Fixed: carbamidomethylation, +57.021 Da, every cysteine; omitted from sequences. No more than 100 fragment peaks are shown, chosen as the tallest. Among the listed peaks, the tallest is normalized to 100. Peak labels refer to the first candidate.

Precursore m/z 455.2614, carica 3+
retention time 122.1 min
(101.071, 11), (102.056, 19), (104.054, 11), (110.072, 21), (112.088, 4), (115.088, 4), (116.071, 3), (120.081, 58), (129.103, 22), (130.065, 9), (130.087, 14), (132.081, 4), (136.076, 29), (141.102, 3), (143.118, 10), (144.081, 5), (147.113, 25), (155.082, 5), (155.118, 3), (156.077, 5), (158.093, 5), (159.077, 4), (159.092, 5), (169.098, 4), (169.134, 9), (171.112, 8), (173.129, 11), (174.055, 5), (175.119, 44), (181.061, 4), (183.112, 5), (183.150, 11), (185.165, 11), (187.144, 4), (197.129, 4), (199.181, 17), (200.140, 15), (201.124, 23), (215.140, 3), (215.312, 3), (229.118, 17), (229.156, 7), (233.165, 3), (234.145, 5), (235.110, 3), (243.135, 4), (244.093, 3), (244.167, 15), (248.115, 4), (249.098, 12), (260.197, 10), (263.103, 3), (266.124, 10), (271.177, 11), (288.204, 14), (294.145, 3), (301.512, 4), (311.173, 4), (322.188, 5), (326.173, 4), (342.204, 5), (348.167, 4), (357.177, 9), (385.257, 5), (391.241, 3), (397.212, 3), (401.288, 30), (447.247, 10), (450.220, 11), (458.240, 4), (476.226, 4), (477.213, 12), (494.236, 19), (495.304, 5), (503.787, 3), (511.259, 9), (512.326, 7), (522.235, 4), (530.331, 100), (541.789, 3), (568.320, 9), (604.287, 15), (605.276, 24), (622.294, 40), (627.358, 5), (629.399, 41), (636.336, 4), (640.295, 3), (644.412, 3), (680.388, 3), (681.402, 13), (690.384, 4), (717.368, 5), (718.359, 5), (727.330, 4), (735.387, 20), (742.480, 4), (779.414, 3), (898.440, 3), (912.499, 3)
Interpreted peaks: 101.071 a1; 102.056 imm E; 110.072 imm H; 112.088 imm R-NH3; 158.093 y1-NH3; 175.119 y1; 201.124 internal VE-CO; 215.140 internal EL-CO; 229.118 internal VE; 243.135 internal EL; 248.115 b2-H2O; 249.098 b2-NH3; 266.124 b2; 271.177 y2-NH3; 288.204 y2; 342.204 internal LVE; 348.167 b3-NH3; 357.177 internal VEQ; 401.288 y3; 476.226 b4-H2O; 477.213 b4-NH3; 494.236 b4; 530.331 y4; 604.287 b5-H2O; 622.294 b5; 629.399 y5; 717.368 b6-H2O; 718.359 b6-NH3; 735.387 b6; 742.480 y6
Peptide call: QHVEQLVELIR
How sure: 99%
Chemical formula: C60H102N18O18 | Precursor error: +0.3 ppm | Share of listed intensity explained: 48% | Protein: Protein PML (PMLL, A0A8V0ZIY7) | Protein's organism: Gallus gallus | Precursor neutral mass: 1362.762 Da | Order not shown by the fragments: Q1-H2, V3-E4

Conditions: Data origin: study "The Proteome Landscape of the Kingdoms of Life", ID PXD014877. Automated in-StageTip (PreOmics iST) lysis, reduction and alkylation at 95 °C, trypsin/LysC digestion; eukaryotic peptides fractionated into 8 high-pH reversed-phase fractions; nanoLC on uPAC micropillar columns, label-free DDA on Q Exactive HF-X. The sample: organism: Gallus gallus; fraction: high-pH fraction 7. Peptides were produced with trypsin as the protease. Fragmented by HCD.